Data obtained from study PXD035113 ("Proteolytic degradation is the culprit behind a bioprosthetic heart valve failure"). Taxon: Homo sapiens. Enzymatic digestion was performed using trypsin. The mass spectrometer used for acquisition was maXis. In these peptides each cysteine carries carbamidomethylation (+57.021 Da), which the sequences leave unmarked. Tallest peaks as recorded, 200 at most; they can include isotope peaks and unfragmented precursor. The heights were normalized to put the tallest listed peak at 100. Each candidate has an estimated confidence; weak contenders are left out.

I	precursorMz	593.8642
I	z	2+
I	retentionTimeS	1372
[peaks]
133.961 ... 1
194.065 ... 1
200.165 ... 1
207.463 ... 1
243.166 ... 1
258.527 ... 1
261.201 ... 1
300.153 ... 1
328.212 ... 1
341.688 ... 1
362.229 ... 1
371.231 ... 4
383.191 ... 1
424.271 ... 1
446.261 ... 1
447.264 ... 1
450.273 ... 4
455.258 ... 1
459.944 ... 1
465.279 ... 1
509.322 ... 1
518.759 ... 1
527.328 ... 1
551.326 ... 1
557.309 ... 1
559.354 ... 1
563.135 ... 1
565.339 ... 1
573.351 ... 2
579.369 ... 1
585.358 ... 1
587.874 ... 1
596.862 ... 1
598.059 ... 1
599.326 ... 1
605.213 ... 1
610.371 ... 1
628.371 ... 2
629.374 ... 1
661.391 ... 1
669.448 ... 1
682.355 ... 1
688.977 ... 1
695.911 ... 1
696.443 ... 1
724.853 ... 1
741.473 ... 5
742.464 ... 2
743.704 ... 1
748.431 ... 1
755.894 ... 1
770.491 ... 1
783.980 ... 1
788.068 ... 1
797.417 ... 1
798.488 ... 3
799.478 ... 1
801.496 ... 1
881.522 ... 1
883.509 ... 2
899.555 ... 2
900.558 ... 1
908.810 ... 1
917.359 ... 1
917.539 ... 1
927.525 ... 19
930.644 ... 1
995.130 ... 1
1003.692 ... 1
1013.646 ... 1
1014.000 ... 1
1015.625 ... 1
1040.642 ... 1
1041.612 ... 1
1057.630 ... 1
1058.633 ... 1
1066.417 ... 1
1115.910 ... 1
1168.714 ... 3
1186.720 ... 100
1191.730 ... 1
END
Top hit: RLGLSTLGELK
Confidence: firm, 99%
PTMs: none; Chemical formula: C52H95N15O16; Theoretical neutral mass: 1185.7081 Da; Mass error: +4.8 ppm; Share of listed intensity explained: 76%; Bond coverage: 6 of 10; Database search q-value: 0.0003; Protein's organism: Homo sapiens; Precursor neutral mass: 1185.714 Da
What each peak is: 243.166 [y2-NH3]; 300.153 [internal LGE]; 362.229 [b7-H2O²⁺]; 371.231 [b7²⁺]; 446.261 [y4]; 447.264 [y4+i]; 455.258 [b9-H2O²⁺]; 509.322 [b5-H2O]; 527.328 [b5]; 559.354 [y5]; 585.358 [precursor-NH3²⁺]; 610.371 [b6-H2O]; 628.371 [b6]; 629.374 [b6+i]; 741.473 [b7]; 770.491 [a8]; 798.488 [b8]; 917.539 [y9]; 927.525 [b9]; 1186.720 [precursor]